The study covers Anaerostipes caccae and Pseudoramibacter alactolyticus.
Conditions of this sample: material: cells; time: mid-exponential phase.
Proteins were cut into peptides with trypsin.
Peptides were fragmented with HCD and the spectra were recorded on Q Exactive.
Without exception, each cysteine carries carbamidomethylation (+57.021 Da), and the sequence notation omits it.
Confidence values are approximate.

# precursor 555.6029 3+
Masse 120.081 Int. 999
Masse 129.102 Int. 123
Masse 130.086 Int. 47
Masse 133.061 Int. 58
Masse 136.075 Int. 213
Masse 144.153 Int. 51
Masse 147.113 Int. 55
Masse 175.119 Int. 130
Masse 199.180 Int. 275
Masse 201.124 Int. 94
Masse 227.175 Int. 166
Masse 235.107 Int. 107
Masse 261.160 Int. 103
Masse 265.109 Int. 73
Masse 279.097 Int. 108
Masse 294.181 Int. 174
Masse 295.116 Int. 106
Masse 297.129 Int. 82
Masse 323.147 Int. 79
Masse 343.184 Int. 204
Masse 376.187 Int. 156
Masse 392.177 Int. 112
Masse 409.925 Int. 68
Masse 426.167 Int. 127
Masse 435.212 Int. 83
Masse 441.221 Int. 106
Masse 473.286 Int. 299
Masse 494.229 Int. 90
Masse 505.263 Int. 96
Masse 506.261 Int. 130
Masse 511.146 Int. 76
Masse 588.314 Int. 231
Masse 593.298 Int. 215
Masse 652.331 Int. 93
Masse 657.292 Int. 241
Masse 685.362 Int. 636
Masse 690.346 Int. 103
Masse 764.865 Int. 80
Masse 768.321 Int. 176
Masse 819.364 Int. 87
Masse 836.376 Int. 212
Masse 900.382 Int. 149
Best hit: ILYDFLDQSEM[+15.9949]FK
How sure: firm
Chemical formula: C77H113N15O24S
Theoretical neutral mass: 1663.7804 Da
Precursor mass error: +3.9 ppm
Matched intensity: 55%
Taxon: Anaerostipes caccae
Precursor neutral mass: 1663.787 Da
Peak annotations: [(147.113, "y1"), (294.181, "y2"), (441.221, "y3"), (657.292, "y5"), (900.382, "y7"), (227.175, "b2"), (505.263, "b4"), (652.331, "b5"), (129.102, "y1-18"), (130.086, "y1-17"), (506.261, "y4-64"), (768.321, "y6-17"), (836.376, "y7-64"), (199.180, "a2"), (261.160, "int FL"), (279.097, "int YD"), (376.187, "int DFL"), (426.167, "int YDF"), (120.081, "F immonium"), (136.075, "Y immonium")]